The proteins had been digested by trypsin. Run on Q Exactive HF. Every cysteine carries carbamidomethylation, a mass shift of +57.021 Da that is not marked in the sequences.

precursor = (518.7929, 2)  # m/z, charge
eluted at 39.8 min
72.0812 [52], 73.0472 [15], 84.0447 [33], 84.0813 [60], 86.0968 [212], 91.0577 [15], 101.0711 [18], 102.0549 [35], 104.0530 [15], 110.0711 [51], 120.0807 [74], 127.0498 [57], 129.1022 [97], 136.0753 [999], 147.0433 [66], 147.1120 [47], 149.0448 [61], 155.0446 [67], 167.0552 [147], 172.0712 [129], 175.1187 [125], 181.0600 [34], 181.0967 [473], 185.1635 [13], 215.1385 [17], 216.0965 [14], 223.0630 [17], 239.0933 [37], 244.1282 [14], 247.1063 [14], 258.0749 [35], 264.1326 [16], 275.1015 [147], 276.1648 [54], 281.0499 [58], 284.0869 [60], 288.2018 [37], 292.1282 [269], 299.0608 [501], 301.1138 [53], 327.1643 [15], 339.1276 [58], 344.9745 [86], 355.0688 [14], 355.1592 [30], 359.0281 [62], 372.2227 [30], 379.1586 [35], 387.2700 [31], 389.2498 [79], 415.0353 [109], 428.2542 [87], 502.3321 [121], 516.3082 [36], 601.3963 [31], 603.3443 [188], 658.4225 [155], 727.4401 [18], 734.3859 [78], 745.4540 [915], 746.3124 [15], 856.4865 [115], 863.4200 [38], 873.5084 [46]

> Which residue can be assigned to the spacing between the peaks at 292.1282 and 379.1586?
The spacing comes out at 87.0304. That corresponds to serine (S), residue mass 87.0320.

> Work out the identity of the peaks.
Imm-V 72.08
Imm-Q-NH3 84.04
Imm-L/I 86.10
Imm-Q 101.07
Imm-Y 136.08
y1 175.12
internal LT 215.14
internal QS 216.10
internal SGV 244.13
a2 264.13
b2-NH3 275.10
y2 276.16
b2 292.13
y3-NH3 372.22
b3 379.16
y3 389.25
y8-H2O^2 428.25
y4 502.33
y5 601.40
y6 658.42
y7-H2O 727.44
y7 745.45
y8-NH3 856.49
y8 873.51

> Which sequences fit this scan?
YQSGVLLTR
Reliability: 99%

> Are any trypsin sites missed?
It has none.

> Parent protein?
Aminopeptidase (A0A7M7H8G4), residues 918 to 926; it is shared, with other genes numbering 1.

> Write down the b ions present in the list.
b2 and b3.

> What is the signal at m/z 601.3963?
The peak at m/z 601.3963 is y5: the last 5 residues (VLLTR), charge 1+.